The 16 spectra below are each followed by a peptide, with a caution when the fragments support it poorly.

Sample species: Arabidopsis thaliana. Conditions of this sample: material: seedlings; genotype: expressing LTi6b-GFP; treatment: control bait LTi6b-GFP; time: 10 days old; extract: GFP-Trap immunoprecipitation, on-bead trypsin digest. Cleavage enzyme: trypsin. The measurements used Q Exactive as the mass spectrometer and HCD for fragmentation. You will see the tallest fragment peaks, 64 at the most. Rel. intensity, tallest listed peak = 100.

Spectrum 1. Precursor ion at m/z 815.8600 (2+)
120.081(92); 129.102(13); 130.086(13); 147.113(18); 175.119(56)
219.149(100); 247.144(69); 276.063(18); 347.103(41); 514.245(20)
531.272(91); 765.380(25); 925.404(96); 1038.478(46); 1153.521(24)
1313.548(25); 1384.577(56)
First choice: FVAC(+57.02)DIC(+57.02)SFPVC(+57.02)R, near certain, 99%
Intensity explained: 95%
Bonds covered: 8 of 12
Measured neutral mass: 1629.705 Da
Order taken from the database: F1-V2, S8-F9, P10-C12
Marked peaks: 120.081 -> Imm-F | 175.119 -> y1 | 219.149 -> a2 | 247.144 -> b2 | 276.063 -> int(C(+57.02)D) | 347.103 -> int(AC(+57.02)D) | 514.245 -> y4-NH3 | 531.272 -> y4 | 765.380 -> y6 | 925.404 -> y7 | 1038.478 -> y8 | 1153.521 -> y9 | 1313.548 -> y10 | 1384.577 -> y11

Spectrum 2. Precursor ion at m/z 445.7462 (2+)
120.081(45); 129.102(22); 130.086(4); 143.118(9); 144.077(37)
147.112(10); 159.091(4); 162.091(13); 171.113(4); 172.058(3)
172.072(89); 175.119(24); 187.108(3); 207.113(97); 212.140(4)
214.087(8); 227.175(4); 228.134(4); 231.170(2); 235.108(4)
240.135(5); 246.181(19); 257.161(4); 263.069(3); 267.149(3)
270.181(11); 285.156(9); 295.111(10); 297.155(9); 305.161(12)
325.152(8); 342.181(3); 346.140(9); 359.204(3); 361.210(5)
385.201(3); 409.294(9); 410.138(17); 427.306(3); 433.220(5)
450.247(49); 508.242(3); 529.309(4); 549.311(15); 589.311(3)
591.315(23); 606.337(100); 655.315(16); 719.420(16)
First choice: (+57.02)-GGLGVGAFR, likely, 70%; or something else, long shot, 30%
Measured neutral mass: 889.478 Da
Marked peaks: 120.081 -> Imm-F | 143.118 -> int(GL-CO) | 144.077 -> a2 | 171.113 -> int(GL) | 172.072 -> b2 | 175.119 -> y1 | 228.134 -> int(GLG) | 257.161 -> a3 | 270.181 -> int(LGV) | 285.156 -> b3 | 305.161 -> y2-NH3 | 342.181 -> b4 | 433.220 -> y4-NH3 | 450.247 -> y4 | 549.311 -> y5 | 589.311 -> y6-NH3 | 606.337 -> y6 | 719.420 -> y7

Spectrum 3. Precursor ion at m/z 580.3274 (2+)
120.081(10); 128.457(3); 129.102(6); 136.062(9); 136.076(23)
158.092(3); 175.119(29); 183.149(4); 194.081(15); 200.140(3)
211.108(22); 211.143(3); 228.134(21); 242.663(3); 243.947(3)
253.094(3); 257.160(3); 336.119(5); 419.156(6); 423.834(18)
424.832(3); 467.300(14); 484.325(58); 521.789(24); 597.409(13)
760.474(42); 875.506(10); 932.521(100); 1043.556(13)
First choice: VQGDYLPIVR, near certain, 99%
Intensity explained: 83%
Bonds covered: 6 of 9
Measured neutral mass: 1158.640 Da
Order taken from the database: V1-Q2, P7-V9
Marked peaks: 136.076 -> Imm-Y | 158.092 -> y1-NH3 | 175.119 -> y1 | 183.149 -> int(LP-CO) | 200.140 -> a2 | 211.108 -> b2-NH3 | 211.143 -> int(LP) | 228.134 -> b2 | 257.160 -> a3 | 336.119 -> int(GDY) | 467.300 -> y4-NH3 | 484.325 -> y4 | 521.789 -> y9-H2O 2+ | 597.409 -> y5 | 760.474 -> y6 | 875.506 -> y7 | 932.521 -> y8 | 1043.556 -> y9-NH3

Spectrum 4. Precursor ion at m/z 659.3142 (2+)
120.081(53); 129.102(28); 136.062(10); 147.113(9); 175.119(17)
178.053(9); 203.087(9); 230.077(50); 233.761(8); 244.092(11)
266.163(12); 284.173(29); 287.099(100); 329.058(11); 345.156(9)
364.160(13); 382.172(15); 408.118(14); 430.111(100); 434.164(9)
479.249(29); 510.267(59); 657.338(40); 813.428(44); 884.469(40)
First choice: (+43.01)-ADGFAGVFPEHK, very likely, 85%; or something else, long shot, 15%
Intensity explained: 67%
Bonds covered: 8 of 11
Measured neutral mass: 1316.614 Da
Order taken from the database: A1-D2, G6-V7, P9-E10
Marked peaks: 120.081 -> Imm-F | 129.102 -> y1-H2O | 147.113 -> y1 | 230.077 -> b2 | 266.163 -> y2-H2O | 284.173 -> y2 | 287.099 -> b3 | 364.160 -> int(PEH) | 434.164 -> b4 | 510.267 -> y4 | 657.338 -> y5 | 813.428 -> y7 | 884.469 -> y8

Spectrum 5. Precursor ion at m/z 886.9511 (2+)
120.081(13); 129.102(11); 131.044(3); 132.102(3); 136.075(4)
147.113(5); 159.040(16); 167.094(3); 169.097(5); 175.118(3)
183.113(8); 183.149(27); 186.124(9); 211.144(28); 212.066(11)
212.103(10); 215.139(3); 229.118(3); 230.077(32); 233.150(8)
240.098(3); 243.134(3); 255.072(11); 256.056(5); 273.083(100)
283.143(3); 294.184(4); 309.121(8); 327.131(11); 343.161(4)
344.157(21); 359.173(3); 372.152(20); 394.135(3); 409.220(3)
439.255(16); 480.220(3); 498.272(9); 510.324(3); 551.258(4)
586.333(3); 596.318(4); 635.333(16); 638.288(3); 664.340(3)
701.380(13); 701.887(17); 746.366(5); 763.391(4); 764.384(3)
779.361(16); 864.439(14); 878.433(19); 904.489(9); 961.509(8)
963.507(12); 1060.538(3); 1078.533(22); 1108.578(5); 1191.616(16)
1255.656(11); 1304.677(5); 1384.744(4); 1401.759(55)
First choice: (+43.01)-DNVPLIDVTQHGFFK, very likely, 85%; or something else, long shot, 15%
Intensity explained: 69%
Bonds covered: 12 of 14
Measured neutral mass: 1771.888 Da
Order taken from the database: P4-L5, G12-F13
Marked peaks: 120.081 -> Imm-F | 129.102 -> y1-H2O | 131.044 -> a1 | 147.113 -> y1 | 159.040 -> b1 | 183.149 -> int(PL-CO) | 211.144 -> int(PL) | 229.118 -> int(ID) | 255.072 -> b2-H2O | 256.056 -> b2-NH3 | 273.083 -> b2 | 294.184 -> y2 | 344.157 -> a3 | 372.152 -> b3 | 439.255 -> int(PLID) | 498.272 -> y4 | 596.318 -> y10 2+ | 635.333 -> y5 | 701.380 -> y12 2+ | 701.887 -> y12 2+ M+1 | 746.366 -> y6-NH3 | 763.391 -> y6 | 864.439 -> y7 | 878.433 -> prec-NH3 2+ | 963.507 -> y8 | 1078.533 -> y9 | 1191.616 -> y10 | 1401.759 -> y12

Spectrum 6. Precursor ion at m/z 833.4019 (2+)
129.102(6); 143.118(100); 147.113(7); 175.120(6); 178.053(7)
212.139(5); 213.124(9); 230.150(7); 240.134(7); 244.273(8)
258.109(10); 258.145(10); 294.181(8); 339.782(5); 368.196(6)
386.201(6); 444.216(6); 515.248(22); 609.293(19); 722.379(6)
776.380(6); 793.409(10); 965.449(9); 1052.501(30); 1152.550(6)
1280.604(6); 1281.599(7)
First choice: (+57.02)-ISQEVSGDALGEEFK, long shot, 35%; or (+57.02)-LSQEVSGDALGEEFK, long shot, 35%; or something else, long shot, 30%
Mass alone cannot separate the I and L versions.
Measured neutral mass: 1664.789 Da
Marked peaks for the leading candidate: 129.102 -> y1-H2O | 143.118 -> a1 | 147.113 -> y1 | 230.150 -> a2 | 240.134 -> b2-H2O | 258.109 -> int(QE) | 258.145 -> b2 | 294.181 -> y2 | 368.196 -> b3-H2O | 386.201 -> b3 | 515.248 -> b4 | 609.293 -> y5 | 722.379 -> y6 | 776.380 -> y7-NH3 | 793.409 -> y7 | 965.449 -> y9 | 1052.501 -> y10 | 1280.604 -> y12 | 1281.599 -> y12 M+1

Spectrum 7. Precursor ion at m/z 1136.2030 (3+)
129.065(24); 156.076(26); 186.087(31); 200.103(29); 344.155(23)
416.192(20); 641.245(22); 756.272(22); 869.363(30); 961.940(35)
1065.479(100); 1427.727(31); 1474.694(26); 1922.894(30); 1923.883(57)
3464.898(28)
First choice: GAANFTSQVIIMNHPGQIGNGYAPVLDC(+57.02)HTSH, very likely, 90%
Intensity explained: 80%
Bonds covered: 9 of 31
Measured neutral mass: 3405.587 Da
Order taken from the database: G1-A2, N4-H14, P15-A23, P24-V25, C28-H29, T30-S31
Marked peaks: 129.065 -> b2 | 156.076 -> y1 | 186.087 -> int(AN) | 200.103 -> b3 | 344.155 -> y3 | 641.245 -> y5 | 756.272 -> y6 | 869.363 -> y7 | 961.940 -> y18 2+ | 1065.479 -> y9 | 1922.894 -> y18 | 1923.883 -> y18 M+1

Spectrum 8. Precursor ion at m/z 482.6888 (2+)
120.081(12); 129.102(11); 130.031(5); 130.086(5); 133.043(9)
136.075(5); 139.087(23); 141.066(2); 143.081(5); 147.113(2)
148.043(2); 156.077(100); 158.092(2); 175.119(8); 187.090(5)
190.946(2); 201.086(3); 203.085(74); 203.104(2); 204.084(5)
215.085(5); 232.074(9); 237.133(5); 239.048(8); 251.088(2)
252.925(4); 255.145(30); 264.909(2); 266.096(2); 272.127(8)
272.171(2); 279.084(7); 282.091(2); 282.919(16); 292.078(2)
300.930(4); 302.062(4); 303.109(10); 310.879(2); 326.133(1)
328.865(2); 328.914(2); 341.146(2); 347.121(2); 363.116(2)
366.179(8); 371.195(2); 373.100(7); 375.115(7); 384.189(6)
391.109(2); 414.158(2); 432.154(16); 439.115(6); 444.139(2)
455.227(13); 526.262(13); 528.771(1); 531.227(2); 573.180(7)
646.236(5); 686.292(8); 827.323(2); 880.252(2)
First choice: M(+15.99)MC(+57.02)AAEVH, very likely, 85%; or MM(+15.99)C(+57.02)AAEVH, long shot, 15%
These differ only in where the modification sits.
Intensity explained: 48%
Bonds covered: 6 of 7
Measured neutral mass: 963.363 Da
Order taken from the database: M1-M2
Marked peaks for the leading candidate: 133.043 -> Imm-C(cam) | 156.077 -> y1 | 215.085 -> b2-CH4SO | 237.133 -> y2-H2O | 251.088 -> a2 | 255.145 -> y2 | 272.127 -> int(AAE) | 279.084 -> b2 | 363.116 -> int(MC(+57.02)A) | 366.179 -> y3-H2O | 371.195 -> int(AAEV) | 375.115 -> b3-CH4SO | 384.189 -> y3 | 432.154 -> int(C(+57.02)AAE) | 439.115 -> b3 | 455.227 -> y4 | 526.262 -> y5 | 646.236 -> b6-CH4SO | 686.292 -> y6

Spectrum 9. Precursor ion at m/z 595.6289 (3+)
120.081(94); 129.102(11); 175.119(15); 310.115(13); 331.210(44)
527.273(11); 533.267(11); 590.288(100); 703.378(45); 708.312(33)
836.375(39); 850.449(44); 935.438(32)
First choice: DH(+57.02)PGMIQVFLGSDGVR, long shot, 35%; or (+57.02)-DHPGMIQVFLGSDGVR, long shot, 35%; or something else, long shot, 30%
These differ only in where the modification sits.
Measured neutral mass: 1783.865 Da
Marked peaks for the leading candidate: 120.081 -> Imm-F | 175.119 -> y1 | 310.115 -> b2 | 331.210 -> y3 | 533.267 -> y5 | 590.288 -> y6 | 703.378 -> y7 | 708.312 -> b6 | 836.375 -> b7 | 850.449 -> y8 | 935.438 -> b8

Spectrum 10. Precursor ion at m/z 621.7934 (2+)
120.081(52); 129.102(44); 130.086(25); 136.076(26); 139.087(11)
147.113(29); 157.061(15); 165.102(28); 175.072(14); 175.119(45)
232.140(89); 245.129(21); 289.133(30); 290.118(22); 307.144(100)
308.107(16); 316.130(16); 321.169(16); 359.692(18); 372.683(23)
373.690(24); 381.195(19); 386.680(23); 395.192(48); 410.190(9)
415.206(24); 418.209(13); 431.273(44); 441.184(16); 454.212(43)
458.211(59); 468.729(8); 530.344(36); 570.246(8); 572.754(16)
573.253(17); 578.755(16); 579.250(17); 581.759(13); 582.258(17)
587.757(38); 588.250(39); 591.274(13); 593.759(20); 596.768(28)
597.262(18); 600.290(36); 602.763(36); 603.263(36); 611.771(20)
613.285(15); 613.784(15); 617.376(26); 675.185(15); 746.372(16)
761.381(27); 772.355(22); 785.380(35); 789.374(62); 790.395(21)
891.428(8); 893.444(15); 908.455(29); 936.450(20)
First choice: (+43.01)-NGSRPPHFC(+57.02)K, very likely, 85%; or something else, long shot, 15%
Intensity explained: 43%
Bonds covered: 5 of 9
Measured neutral mass: 1241.572 Da
Order taken from the database: N1-R4
Marked peaks: 120.081 -> Imm-F | 129.102 -> y1-H2O | 130.086 -> y1-NH3 | 147.113 -> y1 | 289.133 -> y2-H2O | 290.118 -> y2-NH3 | 307.144 -> y2 | 386.680 -> b7-NH3 2+ | 395.192 -> b7 2+ | 441.184 -> b4-NH3 | 454.212 -> y3 | 458.211 -> b4 | 468.729 -> b8 2+ | 591.274 -> y4 | 613.285 -> prec-NH3 2+ | 613.784 -> prec-NH3 2+ M+1 | 761.381 -> a7 | 772.355 -> b7-NH3 | 785.380 -> y6 | 789.374 -> b7 | 908.455 -> a8 | 936.450 -> b8

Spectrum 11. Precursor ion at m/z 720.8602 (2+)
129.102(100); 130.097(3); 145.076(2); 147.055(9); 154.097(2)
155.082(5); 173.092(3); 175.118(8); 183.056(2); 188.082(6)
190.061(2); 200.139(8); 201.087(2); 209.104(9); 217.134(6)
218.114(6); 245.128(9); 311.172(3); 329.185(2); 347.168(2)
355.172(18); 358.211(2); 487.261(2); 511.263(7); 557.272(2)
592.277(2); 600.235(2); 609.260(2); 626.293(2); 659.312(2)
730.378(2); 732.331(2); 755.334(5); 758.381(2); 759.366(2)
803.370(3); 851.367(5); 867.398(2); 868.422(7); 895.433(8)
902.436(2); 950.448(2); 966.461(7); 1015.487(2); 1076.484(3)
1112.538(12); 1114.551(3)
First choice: EAKPFIEDGVHAQ, near certain, 99%
Intensity explained: 25%
Bonds covered: 9 of 12
Measured neutral mass: 1439.706 Da
Order taken from the database: E1-A2, G9-V10, A12-Q13
Marked peaks: 173.092 -> a2 | 201.087 -> b2 | 218.114 -> y2 | 311.172 -> b3-H2O | 329.185 -> b3 | 355.172 -> y3 | 358.211 -> int(PFI) | 511.263 -> y5 | 609.260 -> y6-NH3 | 626.293 -> y6 | 755.334 -> y7 | 868.422 -> y8 | 1015.487 -> y9 | 1112.538 -> y10

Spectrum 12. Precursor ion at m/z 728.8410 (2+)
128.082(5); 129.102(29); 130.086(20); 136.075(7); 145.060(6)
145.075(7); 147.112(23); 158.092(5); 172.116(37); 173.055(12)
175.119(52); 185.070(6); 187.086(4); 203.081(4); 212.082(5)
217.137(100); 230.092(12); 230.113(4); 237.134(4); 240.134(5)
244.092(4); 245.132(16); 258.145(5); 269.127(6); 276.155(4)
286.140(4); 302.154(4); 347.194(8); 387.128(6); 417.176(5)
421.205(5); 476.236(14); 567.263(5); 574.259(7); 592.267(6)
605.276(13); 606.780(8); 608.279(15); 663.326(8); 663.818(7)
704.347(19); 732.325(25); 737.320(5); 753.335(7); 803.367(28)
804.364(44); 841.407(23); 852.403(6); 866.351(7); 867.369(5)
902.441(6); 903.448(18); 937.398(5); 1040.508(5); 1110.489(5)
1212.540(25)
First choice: MLGDAQHVEEAEK, near certain, 99%
Intensity explained: 52%
Bonds covered: 11 of 12
Measured neutral mass: 1455.667 Da
Order taken from the database: A5-Q6
Marked peaks: 129.102 -> y1-H2O | 130.086 -> y1-NH3 | 145.060 -> int(GD-CO) | 147.112 -> y1 | 173.055 -> int(GD) | 217.137 -> a2 | 237.134 -> int(HV) | 244.092 -> int(GDA) | 245.132 -> b2 | 258.145 -> y2-H2O | 276.155 -> y2 | 286.140 -> int(LGD) | 302.154 -> b3 | 347.194 -> y3 | 417.176 -> b4 | 421.205 -> y7 2+ | 476.236 -> y4 | 605.276 -> y5 | 606.780 -> y11 2+ | 663.326 -> y12 2+ | 704.347 -> y6 | 753.335 -> b7 | 841.407 -> y7 | 852.403 -> b8 | 1040.508 -> y9 | 1110.489 -> b10 | 1212.540 -> y11

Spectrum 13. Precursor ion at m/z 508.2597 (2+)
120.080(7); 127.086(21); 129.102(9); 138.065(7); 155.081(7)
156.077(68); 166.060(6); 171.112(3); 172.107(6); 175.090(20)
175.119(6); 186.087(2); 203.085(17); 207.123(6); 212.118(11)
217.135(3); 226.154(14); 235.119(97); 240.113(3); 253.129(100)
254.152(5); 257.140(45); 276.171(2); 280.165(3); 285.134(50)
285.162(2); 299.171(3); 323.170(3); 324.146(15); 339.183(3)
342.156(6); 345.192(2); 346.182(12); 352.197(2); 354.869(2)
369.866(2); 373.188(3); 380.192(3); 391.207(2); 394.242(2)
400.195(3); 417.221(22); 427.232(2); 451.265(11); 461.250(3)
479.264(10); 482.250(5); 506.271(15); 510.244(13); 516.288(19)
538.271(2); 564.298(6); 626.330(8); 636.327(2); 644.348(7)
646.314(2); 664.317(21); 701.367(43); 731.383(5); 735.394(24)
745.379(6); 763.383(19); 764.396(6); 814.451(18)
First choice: HFGPAPGVPH, near certain, 99%
Intensity explained: 64%
Bonds covered: 6 of 9
Measured neutral mass: 1014.505 Da
Order taken from the database: H1-F2, P4-A5, P6-G7
Marked peaks: 120.080 -> Imm-F | 127.086 -> int(GP-CO) | 138.065 -> y1-H2O | 155.081 -> int(GP) | 156.077 -> y1 | 235.119 -> y2-H2O | 253.129 -> y2 | 257.140 -> a2 | 285.134 -> b2 | 323.170 -> int(GPAP) | 324.146 -> b3-H2O | 342.156 -> b3 | 352.197 -> y3 | 373.188 -> b8-H2O 2+ | 391.207 -> y4-H2O | 482.250 -> a5 | 506.271 -> y5 | 510.244 -> b5 | 636.327 -> a7 | 646.314 -> b7-H2O | 664.317 -> b7 | 731.383 -> y8 | 735.394 -> a8 | 745.379 -> b8-H2O | 763.383 -> b8

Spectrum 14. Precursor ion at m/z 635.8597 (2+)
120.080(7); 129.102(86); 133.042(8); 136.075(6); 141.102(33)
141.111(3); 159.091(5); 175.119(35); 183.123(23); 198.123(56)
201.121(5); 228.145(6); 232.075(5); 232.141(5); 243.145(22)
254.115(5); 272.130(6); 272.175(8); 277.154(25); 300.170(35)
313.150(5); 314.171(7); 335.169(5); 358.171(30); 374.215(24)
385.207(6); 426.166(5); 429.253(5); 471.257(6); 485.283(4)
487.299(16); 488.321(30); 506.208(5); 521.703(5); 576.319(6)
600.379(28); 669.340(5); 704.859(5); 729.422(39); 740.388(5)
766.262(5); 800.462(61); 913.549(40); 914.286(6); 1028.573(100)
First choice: (+57.02)-GKDLAELIAAGR, likely, 70%; or something else, long shot, 30%
Measured neutral mass: 1269.705 Da
Marked peaks: 175.119 -> y1 | 232.141 -> y2 | 243.145 -> b2 | 314.171 -> int(LAE) | 358.171 -> b3 | 374.215 -> y4 | 471.257 -> b4 | 487.299 -> y5 | 600.379 -> y6 | 729.422 -> y7 | 800.462 -> y8 | 913.549 -> y9 | 1028.573 -> y10

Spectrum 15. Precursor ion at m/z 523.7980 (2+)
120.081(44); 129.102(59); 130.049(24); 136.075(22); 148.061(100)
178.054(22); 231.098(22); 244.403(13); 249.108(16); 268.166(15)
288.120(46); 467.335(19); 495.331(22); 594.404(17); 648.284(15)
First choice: KGPLVVFGTE, very likely, 90%
Intensity explained: 72%
Bonds covered: 4 of 9
Measured neutral mass: 1045.581 Da
Order taken from the database: K1-V5, F7-G8
Marked peaks: 120.081 -> Imm-F | 130.049 -> y1-H2O | 148.061 -> y1 | 231.098 -> y2-H2O | 249.108 -> y2 | 268.166 -> int(GPL) | 288.120 -> y3-H2O | 467.335 -> a5 | 495.331 -> b5 | 594.404 -> b6

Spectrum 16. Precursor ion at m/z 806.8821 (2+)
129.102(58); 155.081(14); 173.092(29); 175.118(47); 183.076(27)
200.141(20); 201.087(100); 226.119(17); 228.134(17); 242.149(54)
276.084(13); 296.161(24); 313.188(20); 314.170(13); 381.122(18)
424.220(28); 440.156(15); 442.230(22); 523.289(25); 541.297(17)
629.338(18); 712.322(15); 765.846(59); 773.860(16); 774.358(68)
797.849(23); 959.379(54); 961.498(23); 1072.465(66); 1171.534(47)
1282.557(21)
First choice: EAIQVISC(+57.02)GYEDKT, very likely, 90%
Intensity explained: 62%
Bonds covered: 6 of 13
Measured neutral mass: 1611.750 Da
Order taken from the database: E1-A2, S7-C8, G9-T14
Marked peaks: 173.092 -> a2 | 183.076 -> b2-H2O | 200.141 -> int(QV-CO) | 201.087 -> b2 | 228.134 -> int(QV) | 242.149 -> int(IQ) | 296.161 -> b3-H2O | 313.188 -> int(AIQ) | 314.170 -> b3 | 381.122 -> int(C(+57.02)GY) | 424.220 -> b4-H2O | 442.230 -> b4 | 523.289 -> b5-H2O | 541.297 -> b5 | 712.322 -> y6 | 959.379 -> y8 | 1072.465 -> y9 | 1171.534 -> y10 | 1282.557 -> y11-NH3